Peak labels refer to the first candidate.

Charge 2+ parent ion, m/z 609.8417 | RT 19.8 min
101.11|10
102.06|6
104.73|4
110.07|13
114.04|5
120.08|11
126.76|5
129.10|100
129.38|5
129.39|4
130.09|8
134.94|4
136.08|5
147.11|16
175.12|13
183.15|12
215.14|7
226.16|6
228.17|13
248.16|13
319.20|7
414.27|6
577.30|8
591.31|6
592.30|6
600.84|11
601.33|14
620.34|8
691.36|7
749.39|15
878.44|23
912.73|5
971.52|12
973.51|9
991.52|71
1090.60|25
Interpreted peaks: 101.11: a1, 102.06: immonium E, 129.10: y1-H2O, 130.09: y1-NH3, 147.11: y1, 228.17: b2, 248.16: y2, 319.20: y3, 414.27: y4-H2O, 600.84: parent-H2O++, 601.33: parent-NH3++, 620.34: y6, 749.39: y7, 878.44: y8, 971.52: b9, 973.51: y9-H2O, 991.52: y9, 1090.60: y10
ID: KVLEEMGLATK (fairly confident, 90%)
PTMs: none
Calculated monoisotopic mass: 1217.6690 Da
Mass error: -0.1 ppm
From protein: Polyhydroxyalkanoate synthesis regulator (C3Y92_15095, A0A4V0YR41)
Location: 67-77

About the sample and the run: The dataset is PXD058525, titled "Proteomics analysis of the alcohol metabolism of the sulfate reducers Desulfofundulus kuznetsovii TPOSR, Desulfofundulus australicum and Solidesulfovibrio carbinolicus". For digestion, trypsin was used. MS instrument: Orbitrap Exploris 480 | fragmentation: HCD.